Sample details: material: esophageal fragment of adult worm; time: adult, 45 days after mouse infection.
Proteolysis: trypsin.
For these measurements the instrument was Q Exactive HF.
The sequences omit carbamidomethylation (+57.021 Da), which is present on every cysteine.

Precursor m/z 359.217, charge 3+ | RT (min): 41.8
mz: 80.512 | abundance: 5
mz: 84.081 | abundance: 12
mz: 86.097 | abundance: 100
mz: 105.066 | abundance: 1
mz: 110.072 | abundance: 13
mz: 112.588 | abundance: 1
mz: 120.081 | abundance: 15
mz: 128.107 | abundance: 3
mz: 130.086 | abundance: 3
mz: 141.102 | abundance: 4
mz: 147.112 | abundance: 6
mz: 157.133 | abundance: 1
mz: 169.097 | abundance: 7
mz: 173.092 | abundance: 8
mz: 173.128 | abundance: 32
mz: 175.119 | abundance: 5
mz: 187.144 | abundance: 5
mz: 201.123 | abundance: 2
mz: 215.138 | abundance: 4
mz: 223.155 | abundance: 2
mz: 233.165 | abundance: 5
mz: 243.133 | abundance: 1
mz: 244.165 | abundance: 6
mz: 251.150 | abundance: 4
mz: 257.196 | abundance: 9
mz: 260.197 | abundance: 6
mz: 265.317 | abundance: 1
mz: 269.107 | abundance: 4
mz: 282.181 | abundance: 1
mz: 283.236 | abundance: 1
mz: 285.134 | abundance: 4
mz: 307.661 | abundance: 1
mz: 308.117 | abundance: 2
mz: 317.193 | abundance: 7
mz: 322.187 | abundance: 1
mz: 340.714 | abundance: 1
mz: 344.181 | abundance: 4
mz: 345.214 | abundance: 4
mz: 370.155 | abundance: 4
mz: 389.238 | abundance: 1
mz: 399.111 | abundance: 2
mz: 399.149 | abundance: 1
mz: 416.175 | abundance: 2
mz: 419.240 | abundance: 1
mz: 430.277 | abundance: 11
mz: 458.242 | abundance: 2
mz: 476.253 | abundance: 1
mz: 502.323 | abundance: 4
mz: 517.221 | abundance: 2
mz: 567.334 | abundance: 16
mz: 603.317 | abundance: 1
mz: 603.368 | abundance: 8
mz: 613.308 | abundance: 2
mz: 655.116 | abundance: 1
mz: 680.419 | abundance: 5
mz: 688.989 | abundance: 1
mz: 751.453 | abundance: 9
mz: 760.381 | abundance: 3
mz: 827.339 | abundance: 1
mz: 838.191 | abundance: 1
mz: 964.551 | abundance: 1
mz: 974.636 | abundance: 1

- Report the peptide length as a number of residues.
  Number of residues: 11.

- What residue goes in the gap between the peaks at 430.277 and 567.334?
  The interval measures 137.057 and matches histidine (H), residue mass 137.059.

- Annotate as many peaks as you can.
  immonium L/I at 86.10, immonium H at 110.07, PA-CO internal at 141.10, PA internal at 169.10, y1 at 175.12, LH-CO internal at 223.16, LH internal at 251.15, LPA internal at 282.18, y3 at 317.19, ALH internal at 322.19, y6 2+ at 340.71, PALH internal at 419.24, y4 at 430.28, y5 at 567.33, y6 at 680.42, y7 at 751.45

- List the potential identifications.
  - GGLPALHIAAR, 99%
Another precursor seems to contribute: SIIFHMTPK (3+), giving y1 at 147.11, b2 at 201.12, y2 at 244.17, y3 at 345.21, y4 at 476.25, y5 at 613.31, y6 at 760.38